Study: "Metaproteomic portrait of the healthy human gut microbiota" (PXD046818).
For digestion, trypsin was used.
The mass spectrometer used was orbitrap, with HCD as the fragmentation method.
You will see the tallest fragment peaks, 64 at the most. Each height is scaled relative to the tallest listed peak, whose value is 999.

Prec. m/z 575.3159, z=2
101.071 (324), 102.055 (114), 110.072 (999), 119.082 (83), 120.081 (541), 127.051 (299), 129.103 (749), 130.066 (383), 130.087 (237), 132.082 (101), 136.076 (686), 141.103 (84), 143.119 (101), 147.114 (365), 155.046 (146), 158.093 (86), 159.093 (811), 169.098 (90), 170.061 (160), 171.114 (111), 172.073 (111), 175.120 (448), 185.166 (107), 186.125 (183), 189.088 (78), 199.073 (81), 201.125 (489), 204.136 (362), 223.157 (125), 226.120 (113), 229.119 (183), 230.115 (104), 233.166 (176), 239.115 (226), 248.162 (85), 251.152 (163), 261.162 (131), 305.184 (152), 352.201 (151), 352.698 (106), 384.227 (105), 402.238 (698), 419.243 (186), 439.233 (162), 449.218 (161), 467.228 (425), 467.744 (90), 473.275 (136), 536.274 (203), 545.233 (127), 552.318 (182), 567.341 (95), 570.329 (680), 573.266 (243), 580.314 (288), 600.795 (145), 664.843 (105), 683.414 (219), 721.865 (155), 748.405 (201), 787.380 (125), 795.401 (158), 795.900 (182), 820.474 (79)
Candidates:
#1 DLTHLPAPTGK [0.99]
Modified residues: none
Elemental formula: C51H84N14O16
Calculated monoisotopic mass: 1148.6190 Da
Explained intensity: 49%
Backbone bonds with an ion: 9 of 10
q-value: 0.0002
Measured neutral mass: 1148.617 Da
Order taken from the database: D1-L2
Fragment matches:
101.071 324 none
102.055 114 none
110.072 999 imm(H)
119.082 83 none
120.081 541 none
127.051 299 none
129.103 749 y1-H2O+
130.066 383 none
130.087 237 y1-NH3+
132.082 101 none
136.076 686 none
141.103 84 none
143.119 101 none
147.114 365 y1+
155.046 146 none
158.093 86 none
159.093 811 none
169.098 90 none
170.061 160 none
171.114 111 none
172.073 111 none
175.120 448 none
185.166 107 none
186.125 183 y2-H2O+
189.088 78 none
199.073 81 none
201.125 489 a2+
204.136 362 y2+
223.157 125 none
226.120 113 none
229.119 183 b2+
230.115 104 none
233.166 176 none
239.115 226 none
248.162 85 none
251.152 163 none
261.162 131 none
305.184 152 y3+
352.201 151 int(LTH)
352.698 106 none
384.227 105 y4-H2O+
402.238 698 y4+
419.243 186 int(HLPA)
439.233 162 a4+
449.218 161 b4-H2O+
467.228 425 b4+
467.744 90 none
473.275 136 y5+
536.274 203 none
545.233 127 none
552.318 182 y6-H2O+
567.341 95 none
570.329 680 y6+
573.266 243 none
580.314 288 b5+
600.795 145 none
664.843 105 none
683.414 219 y7+
721.865 155 none
748.405 201 b7+
787.380 125 none
795.401 158 none
795.900 182 none
820.474 79 y8+